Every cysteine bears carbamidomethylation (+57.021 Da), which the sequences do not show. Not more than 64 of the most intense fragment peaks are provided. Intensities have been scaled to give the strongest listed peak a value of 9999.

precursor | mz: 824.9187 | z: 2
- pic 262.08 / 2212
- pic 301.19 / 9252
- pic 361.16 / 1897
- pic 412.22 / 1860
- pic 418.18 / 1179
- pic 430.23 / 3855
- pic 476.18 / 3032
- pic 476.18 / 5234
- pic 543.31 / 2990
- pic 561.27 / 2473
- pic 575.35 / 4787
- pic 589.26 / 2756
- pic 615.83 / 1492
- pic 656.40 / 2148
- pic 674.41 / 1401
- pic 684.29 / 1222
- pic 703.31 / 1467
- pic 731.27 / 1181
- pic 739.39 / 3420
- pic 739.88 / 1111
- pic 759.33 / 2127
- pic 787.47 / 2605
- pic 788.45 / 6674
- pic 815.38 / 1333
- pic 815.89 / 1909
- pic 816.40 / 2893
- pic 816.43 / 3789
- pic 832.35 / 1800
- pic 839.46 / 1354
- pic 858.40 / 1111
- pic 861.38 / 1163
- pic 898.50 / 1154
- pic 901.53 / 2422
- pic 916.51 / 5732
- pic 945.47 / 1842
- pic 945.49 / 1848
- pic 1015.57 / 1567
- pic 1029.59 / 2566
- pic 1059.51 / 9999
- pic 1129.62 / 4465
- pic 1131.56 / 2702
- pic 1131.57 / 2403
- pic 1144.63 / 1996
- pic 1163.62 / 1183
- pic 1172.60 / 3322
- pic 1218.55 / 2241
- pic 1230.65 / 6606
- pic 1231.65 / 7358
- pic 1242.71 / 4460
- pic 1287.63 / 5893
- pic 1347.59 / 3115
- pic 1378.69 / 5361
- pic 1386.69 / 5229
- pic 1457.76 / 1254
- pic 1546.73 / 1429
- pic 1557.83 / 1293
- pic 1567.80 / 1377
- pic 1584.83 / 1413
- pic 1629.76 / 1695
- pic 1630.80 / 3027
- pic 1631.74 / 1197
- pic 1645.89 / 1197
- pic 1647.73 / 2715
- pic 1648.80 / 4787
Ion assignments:
575.35  y5
674.41  y6
788.45  y7
901.53  y8
1029.59  y9
1144.63  y10
1231.65  y11
1378.69  y12
739.39  y13^2+
418.18  b4
861.38  b8
656.40  y6-18
684.29  b7-64
731.27  b7-17
815.89  precursor-18^2+
816.40  precursor-17^2+
361.16  NVM[+15.9949] internal
Best candidate: GNVM[+15.9949]SN[+0.9840]QINVSELVK
Assignment confidence: 95%
Other contenders: GNVM[+15.9949]SNQ[+0.9840]INVSELVK [5%]
The doubt is over which residue is modified.
Chemical formula: C68H117N19O26S | Mass error: +5.5 ppm | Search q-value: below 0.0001 | Protein match: T9SS C-terminal target domain-containing protein (D1632_17430, A0A3M7L5T4) | Neutral mass: 1647.823 Da

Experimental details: Organism: Chryseobacterium nematophagum. Recorded for this sample: material: culture supernatant (secreted proteins); genotype: wild type; time: overnight culture; extract: TCA precipitation. The digest was prepared with trypsin. Instrument for these spectra: timsTOF HT.